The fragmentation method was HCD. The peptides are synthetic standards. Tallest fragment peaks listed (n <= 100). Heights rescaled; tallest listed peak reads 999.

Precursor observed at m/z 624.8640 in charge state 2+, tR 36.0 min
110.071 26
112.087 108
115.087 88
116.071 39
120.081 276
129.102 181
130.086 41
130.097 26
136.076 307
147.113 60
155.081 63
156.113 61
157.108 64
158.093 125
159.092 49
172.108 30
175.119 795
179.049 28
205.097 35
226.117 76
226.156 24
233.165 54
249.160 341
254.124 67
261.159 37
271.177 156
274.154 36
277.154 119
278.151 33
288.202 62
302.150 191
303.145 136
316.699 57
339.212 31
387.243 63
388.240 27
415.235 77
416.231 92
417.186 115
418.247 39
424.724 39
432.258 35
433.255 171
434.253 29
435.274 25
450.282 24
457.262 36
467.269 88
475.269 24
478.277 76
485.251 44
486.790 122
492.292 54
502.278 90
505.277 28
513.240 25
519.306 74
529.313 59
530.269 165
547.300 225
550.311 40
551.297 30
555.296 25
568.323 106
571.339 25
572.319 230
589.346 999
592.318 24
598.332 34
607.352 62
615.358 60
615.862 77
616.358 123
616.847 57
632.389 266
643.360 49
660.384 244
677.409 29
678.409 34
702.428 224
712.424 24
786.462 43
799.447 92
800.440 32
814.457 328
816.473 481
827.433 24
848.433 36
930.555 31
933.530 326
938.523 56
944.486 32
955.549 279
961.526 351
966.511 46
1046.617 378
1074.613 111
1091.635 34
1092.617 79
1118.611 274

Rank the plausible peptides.
IYRNIPGFLR, 0.99

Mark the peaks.
589.346 y5, 175.119 y1, 816.473 y7, 1046.617 a9, 961.526 b8, 249.160 a2, 814.457 b7, 933.530 a8, 136.076 Y immonium, 955.549 y8-NH3, 120.081 F immonium, 1118.611 y9-NH3, 632.389 a5, 660.384 b5, 572.319 y5-NH3, 547.300 b4, 702.428 y6, 302.150 int PGF, 433.255 b3, 530.269 b4-NH3, 271.177 y2-NH3, 158.093 y1-NH3, 616.358 parent-NH3++, 486.790 y8++, 277.154 b2, 1074.613 b9, 112.087 R-NH3 immonium, 568.323 y9++, 416.231 b3-NH3, 799.447 y7-NH3, 615.862 parent-H2O++, 415.235 int IPGF, 478.277 y8-NH3++, 519.306 a4, 157.108 y1-H2O, 155.081 int PG, 288.202 y2, 492.292 y4, 233.165 int FL-CO, 643.360 b5-NH3, 786.462 a7, 418.247 y3-NH3, 261.159 int FL, 205.097 int GF, 435.274 y3, 475.269 y4-NH3

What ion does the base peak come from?
You are looking at y5 at m/z 589.346, which corresponds to the last 5 residues (PGFLR), charge 1+.

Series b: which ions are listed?
b2, b3, b4, b5, b7, b8 and b9.

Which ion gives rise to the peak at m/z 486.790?
m/z 486.790 is y8++: the last 8 residues (RNIPGFLR), charge 2+.

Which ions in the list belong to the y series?
y1, y2, y3, y4, y5, y6, y7, y8 and y9.